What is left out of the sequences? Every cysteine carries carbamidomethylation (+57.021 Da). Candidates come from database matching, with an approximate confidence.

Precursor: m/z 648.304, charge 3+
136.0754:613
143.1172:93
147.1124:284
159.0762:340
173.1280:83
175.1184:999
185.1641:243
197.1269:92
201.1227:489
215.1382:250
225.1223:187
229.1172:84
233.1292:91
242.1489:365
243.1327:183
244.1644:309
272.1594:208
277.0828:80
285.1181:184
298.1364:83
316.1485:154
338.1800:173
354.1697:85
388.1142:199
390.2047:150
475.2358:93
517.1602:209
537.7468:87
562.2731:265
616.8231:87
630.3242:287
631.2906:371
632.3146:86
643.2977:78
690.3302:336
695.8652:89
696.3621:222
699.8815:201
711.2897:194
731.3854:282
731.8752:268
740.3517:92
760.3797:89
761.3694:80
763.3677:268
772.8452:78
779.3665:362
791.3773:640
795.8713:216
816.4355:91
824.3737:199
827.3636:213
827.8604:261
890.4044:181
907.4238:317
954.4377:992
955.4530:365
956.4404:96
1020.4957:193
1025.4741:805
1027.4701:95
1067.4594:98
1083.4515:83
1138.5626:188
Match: SALQEEM(ox)IAYTQSHYR
Estimated confidence: 99%
Molecular formula: C83H127N23O29S
Calculated mass: 1941.8891 Da
Intensity explained: 46%
Bonds covered: 12 of 15
Protein: F-actin-capping protein subunit alpha (100123517, A0A7M7G7P7)
Organism: Nasonia vitripennis
Residues the ladder does not order: S1-A2, Q4-E6
Annotated peaks:
| m/z | ion |
|---|---|
| 175.1184 | y1 |
| 338.1800 | y2 |
| 475.2358 | y3 |
| 562.2731 | y4 |
| 690.3302 | y5 |
| 791.3773 | y6 |
| 954.4377 | y7 |
| 1025.4741 | y8 |
| 1138.5626 | y9 |
| 643.2977 | y10++ |
| 159.0762 | b2 |
| 272.1594 | b3 |
| 827.3636 | y13-H2O++ |
| 827.8604 | y13-NH3++ |
| 244.1644 | a3 |
| 242.1489 | int(LQ) |
| 277.0828 | int(EM(ox)) |
| 136.0754 | imm. Y |

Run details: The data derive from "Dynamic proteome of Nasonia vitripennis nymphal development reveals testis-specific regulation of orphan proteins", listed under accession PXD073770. organism=Nasonia vitripennis. Peptides were generated by digestion with trypsin. These spectra were measured on Q Exactive HF.